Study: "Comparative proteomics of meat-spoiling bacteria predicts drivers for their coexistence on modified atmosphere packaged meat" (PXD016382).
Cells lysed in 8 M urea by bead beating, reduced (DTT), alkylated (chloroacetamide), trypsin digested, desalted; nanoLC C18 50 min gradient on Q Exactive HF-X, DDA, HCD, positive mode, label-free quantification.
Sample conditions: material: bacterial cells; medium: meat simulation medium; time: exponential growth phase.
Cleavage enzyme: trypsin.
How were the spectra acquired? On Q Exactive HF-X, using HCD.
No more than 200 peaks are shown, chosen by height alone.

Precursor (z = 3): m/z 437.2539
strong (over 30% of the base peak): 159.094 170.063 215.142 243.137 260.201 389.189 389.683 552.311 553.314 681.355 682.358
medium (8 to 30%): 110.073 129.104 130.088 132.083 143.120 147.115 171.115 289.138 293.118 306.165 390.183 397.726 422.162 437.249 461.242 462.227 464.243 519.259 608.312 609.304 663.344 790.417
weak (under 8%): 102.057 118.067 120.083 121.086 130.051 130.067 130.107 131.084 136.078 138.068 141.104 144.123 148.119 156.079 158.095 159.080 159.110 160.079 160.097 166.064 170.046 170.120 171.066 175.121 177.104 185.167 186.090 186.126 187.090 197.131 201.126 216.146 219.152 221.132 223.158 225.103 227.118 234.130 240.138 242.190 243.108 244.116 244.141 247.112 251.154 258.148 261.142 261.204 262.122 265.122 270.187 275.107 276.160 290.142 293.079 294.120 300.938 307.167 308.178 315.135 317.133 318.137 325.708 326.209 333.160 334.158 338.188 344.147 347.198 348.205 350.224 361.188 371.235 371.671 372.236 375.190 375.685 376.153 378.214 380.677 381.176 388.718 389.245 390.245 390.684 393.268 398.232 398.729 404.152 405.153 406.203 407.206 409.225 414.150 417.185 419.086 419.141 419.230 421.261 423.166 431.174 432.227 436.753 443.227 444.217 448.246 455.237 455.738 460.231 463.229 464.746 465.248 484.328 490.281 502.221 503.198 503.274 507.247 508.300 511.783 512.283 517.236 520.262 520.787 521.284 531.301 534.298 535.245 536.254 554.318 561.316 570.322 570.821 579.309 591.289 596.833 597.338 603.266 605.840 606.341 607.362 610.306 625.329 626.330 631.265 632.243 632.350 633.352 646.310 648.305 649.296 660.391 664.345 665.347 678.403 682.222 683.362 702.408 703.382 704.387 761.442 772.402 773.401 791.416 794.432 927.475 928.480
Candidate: VAVLHSALSAGER
Assignment confidence: fairly high, 90%
Theoretical neutral mass: 1308.7150 Da; Share of listed intensity explained: 14%; From protein: Replication restart protein PriA (priA, A0A1D2LDI7); Location: 342-354; Taxon: Brochothrix thermosphacta; Measured neutral mass: 1308.740 Da
Marked peaks: Imm-E 102.057 | Imm-H 110.073 | a2 143.120 | a2 iso1 144.123 | y1-NH3 158.095 | b2 171.115 | y1 175.121 | a3 242.190 | b3 270.187 | y3 361.188 | y4 432.227 | precursor(3+) 437.249 | y9-H2O(2+) 455.237 | y9-H2O(2+) iso1 455.738 | y9(2+) 464.243 | y9(2+) iso1 464.746 | y9(2+) iso2 465.248 | y10-H2O(2+) 511.783 | y10-H2O(2+) iso1 512.283 | y5 519.259 | y5 iso1 520.262 | y10(2+) 520.787 | y10(2+) iso1 521.284 | y11-H2O(2+) 561.316 | y11(2+) 570.322 | y11(2+) iso1 570.821 | y12-H2O(2+) 596.833 | y12-H2O(2+) iso1 597.338 | y12(2+) 605.840 | y12(2+) iso1 606.341 | b6 607.362 | y6 632.350 | y6 iso1 633.352 | b7-H2O 660.391 | b7 678.403 | y7 703.382 | y7 iso1 704.387 | y8-H2O 772.402 | y8 790.417 | y8 iso1 791.416 | y9 927.475 | y9 iso1 928.480